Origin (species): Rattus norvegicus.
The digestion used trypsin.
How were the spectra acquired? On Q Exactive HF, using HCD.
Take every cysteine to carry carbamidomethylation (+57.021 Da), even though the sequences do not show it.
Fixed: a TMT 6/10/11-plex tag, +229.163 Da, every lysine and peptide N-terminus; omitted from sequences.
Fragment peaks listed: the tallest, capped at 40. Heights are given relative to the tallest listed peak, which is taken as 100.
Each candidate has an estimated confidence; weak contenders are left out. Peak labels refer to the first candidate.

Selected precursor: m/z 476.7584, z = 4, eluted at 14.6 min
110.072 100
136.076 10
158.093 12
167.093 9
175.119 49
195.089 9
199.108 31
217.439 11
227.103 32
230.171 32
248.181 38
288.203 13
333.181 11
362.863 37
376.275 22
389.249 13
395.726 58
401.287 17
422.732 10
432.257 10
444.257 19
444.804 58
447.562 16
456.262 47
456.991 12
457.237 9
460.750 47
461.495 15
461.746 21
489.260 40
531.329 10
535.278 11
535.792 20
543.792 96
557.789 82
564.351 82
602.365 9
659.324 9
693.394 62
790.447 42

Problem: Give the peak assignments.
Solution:
175.119 y1
288.203 y2
401.287 y3
564.351 y4
693.394 y5
790.447 y6
395.726 y6^2+
460.750 b6^2+
489.260 b7^2+
557.789 b8^2+
447.562 b10^3+
158.093 y1-17
167.093 GH-28 internal
195.089 GH internal
199.108 PE-28 internal
227.103 PE internal
110.072 H immonium
136.076 Y immonium
230.171 cleaved tag

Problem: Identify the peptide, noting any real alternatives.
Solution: QRPGHDGHPEYLIR
Match confidence: near certain

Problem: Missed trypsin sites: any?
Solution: No missed sites.

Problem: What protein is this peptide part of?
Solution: Cullin-9 (Cul9, A0A0G2K652), residues 28 to 41.

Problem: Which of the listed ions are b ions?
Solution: b6, b7, b8 and b10.